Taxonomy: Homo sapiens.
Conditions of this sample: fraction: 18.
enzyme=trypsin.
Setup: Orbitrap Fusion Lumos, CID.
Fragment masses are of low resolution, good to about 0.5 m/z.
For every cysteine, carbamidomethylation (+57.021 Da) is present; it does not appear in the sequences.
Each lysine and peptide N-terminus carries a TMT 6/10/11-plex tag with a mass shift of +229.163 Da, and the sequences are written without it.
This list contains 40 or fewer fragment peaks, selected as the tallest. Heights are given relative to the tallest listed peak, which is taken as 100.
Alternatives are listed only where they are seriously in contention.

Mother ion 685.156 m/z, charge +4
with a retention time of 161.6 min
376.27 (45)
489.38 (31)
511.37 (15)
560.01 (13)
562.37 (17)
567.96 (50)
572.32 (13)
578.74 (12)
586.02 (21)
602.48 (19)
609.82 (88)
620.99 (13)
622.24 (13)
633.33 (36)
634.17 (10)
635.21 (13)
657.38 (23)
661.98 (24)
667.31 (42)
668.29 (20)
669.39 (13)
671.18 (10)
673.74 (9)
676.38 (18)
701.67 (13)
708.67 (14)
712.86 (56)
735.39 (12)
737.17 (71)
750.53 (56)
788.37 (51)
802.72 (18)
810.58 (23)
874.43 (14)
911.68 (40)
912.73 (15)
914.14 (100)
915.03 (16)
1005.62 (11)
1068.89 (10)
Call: FDDPGLM[+15.9949]LMGFKPLVLLK
Assignment confidence: 0.65
Competing matches: FDDPGLMLM[+15.9949]GFKPLVLLK (0.30)
Fragment annotation (first sequence): [(914.14, "b12^2"), (737.17, "y9^2"), (567.96, "b8^2"), (376.27, "y1"), (911.68, "y6"), (633.33, "b9^2"), (489.38, "y2"), (661.98, "b10^2"), (602.48, "y3"), (676.38, "a4"), (802.72, "y10^2"), (511.37, "b7^2"), (912.73, "y6 13C"), (874.43, "b6"), (708.67, "y8^2"), (635.21, "y7^2"), (701.67, "y4"), (735.39, "b11^2"), (1068.89, "b15^2")]